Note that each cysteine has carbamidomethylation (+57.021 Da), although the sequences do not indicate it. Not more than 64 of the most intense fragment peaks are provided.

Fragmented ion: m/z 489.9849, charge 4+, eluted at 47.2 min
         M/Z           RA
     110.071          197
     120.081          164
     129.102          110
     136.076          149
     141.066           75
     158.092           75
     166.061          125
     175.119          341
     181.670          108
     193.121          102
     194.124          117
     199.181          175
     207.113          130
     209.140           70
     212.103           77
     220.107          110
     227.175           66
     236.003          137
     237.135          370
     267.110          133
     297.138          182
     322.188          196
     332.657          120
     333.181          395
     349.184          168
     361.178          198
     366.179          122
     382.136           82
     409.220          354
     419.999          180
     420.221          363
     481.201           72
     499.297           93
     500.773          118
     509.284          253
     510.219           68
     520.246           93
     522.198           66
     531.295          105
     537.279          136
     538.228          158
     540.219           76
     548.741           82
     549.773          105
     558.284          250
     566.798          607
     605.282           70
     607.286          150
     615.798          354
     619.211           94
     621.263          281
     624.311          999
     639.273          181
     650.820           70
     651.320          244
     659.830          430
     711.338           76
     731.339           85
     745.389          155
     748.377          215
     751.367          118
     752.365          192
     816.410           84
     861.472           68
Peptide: VHEDGTADDRLPNQSFR (99%)
Modifications: none; Elemental formula: C81H125N27O30; Intensity explained: 60%; Bond coverage: 15 of 16; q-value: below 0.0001; Precursor neutral mass: 1955.910 Da; Order not fixed by the main ion series: V1-H2
Assignments:
175.119,y_1
322.188,y_2
409.220,y_3
537.279,y_4
651.320,y_5
748.377,y_6
509.284,y_8++
566.798,y_9++
624.311,y_10++
659.830,y_11++
237.135,b_2
366.179,b_3
481.201,b_4
538.228,b_5
639.273,b_6
548.741,b_10++
605.282,b_11++
158.092,y_1-NH3
500.773,y_8-NH3++
558.284,y_9-NH3++
615.798,y_10-NH3++
650.820,y_11-H2O++
621.263,b_6-H2O
540.219,b_10-NH3++
209.140,a_2
212.103,internal PN
267.110,internal HE
382.136,internal HED
110.071,H immonium
120.081,F immonium

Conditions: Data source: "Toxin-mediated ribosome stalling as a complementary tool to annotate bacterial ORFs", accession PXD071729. Source species: Mycobacterium tuberculosis H37Rv. Protease used: trypsin. Measured on Orbitrap Eclipse.